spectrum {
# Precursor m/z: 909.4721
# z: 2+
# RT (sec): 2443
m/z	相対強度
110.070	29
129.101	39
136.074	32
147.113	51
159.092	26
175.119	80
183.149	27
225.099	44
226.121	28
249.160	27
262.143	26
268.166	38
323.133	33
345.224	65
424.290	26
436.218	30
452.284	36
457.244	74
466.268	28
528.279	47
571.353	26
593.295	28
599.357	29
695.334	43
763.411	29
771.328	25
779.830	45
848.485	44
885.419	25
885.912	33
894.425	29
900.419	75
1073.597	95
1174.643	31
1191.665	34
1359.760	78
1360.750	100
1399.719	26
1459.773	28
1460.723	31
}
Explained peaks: y_1-H2O (129.101) | y_1 (147.113) | y_4 (466.268) | y_8 (848.485) | y_10 (1073.597) | y_11 (1174.643)
Candidates, best first:
  FPSSGPATPQPTALTFAK (high)
Mods: none
Formula: C84H128N20O25
Theoretical neutral mass: 1816.9359 Da
Bonds covered: 5 of 17
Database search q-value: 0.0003
Protein: Lipid droplet-regulating VLDL assembly factor AUP1 (AUP1, Q3ZC65)
Location: 360-377
Organism: Bos taurus
Neutral mass: 1816.930 Da
Order taken from the database: F1-A7, P9-Q10, P11-L14, T15-A17

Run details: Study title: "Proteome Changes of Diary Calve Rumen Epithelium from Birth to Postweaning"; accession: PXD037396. Species sampled: Bos taurus. Cleaved with trypsin. Peptides were fragmented with HCD and the spectra were recorded on Q Exactive HF.